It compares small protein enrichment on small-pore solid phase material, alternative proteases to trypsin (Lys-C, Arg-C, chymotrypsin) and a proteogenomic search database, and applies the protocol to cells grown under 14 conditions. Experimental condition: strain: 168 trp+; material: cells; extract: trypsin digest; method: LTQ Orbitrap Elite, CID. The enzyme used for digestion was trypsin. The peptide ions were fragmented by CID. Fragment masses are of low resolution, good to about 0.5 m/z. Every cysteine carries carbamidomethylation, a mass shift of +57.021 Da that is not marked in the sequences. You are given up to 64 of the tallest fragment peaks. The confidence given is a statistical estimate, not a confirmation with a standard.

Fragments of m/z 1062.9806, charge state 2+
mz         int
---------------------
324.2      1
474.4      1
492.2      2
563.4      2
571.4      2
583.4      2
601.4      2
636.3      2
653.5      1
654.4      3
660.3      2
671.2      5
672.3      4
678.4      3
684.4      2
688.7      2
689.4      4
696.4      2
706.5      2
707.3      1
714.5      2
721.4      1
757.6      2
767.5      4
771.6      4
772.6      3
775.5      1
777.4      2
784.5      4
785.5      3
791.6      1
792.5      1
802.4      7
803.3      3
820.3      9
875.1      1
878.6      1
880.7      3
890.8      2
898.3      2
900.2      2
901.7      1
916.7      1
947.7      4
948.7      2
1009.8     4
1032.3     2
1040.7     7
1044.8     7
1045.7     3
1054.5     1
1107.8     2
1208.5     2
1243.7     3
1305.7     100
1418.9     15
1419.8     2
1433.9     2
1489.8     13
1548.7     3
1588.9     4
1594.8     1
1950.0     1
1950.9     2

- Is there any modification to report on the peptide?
  The answer is no.

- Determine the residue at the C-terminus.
  The residue is arginine (R).

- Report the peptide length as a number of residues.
  20 residues.

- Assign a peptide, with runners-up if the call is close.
    SSMACVALPTCGLAMAEAER (0.99)

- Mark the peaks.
  * 636.3 = b6+
* 777.4 = y7+
* 802.4 = b8-H2O+
* 803.3 = b8-H2O+ isotope
* 820.3 = b8+
* 890.8 = y8+
* 947.7 = y9+
* 948.7 = y9+ isotope
* 1208.5 = y11+
* 1305.7 = y12+
* 1418.9 = y13+
* 1489.8 = y14+
* 1588.9 = y15+

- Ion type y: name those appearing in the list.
  y7, y8, y9, y11, y12, y13, y14 and y15.